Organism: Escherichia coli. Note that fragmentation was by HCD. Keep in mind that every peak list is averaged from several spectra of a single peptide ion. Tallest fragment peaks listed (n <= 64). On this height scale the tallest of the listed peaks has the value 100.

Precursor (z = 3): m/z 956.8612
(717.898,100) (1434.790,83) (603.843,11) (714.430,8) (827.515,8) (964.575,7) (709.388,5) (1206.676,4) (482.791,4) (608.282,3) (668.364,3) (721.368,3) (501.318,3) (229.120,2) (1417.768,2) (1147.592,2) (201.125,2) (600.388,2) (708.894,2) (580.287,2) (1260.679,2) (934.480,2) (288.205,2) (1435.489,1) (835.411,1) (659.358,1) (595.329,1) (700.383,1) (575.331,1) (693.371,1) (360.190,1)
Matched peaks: y2 +LR at 288.205, y4 +NV at 501.318, y5 +V at 600.388, y6 +N at 714.430, y7 +L at 827.515, y8 +H at 964.575, y8²⁺ at 482.791, y10²⁺ +GQ at 575.331, y11 +G at 1206.676, y11²⁺ at 603.843, y12²⁺ +E at 668.364, y11-NH3²⁺ at 595.329, y12-H2O²⁺ at 659.358, prec²⁺ at 1434.790
Match: REIEIEPQPTVKIEGGQHLNVNVLR
Match confidence: 90%
Could also be: none
Mods: none; Calculated mass: 2867.5617 Da; Bond coverage: 9 of 24